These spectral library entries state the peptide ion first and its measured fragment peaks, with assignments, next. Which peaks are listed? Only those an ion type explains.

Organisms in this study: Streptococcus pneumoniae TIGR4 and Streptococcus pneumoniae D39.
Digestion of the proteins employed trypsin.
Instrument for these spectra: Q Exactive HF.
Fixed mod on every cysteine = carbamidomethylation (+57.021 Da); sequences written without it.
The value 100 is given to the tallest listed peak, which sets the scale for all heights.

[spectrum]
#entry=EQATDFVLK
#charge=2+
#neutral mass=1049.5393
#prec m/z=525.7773
#Mass	RA	annotation
86.097	25	Imm-L/I
102.055	32	a1
120.082	18	Imm-F
130.087	29	y1-NH3
240.097	100	b2-H2O
258.112	9	b2
260.197	65	y2
270.111	8	int(ATD-H2O)
288.118	12	int(ATD)
311.133	17	b3-H2O
359.266	21	y3
362.173	17	int(DFV)
364.150	29	int(TDF)
463.217	12	int(TDFV)
506.344	31	y4
621.357	29	y5
793.432	18	y7
Estimated probability: 0.99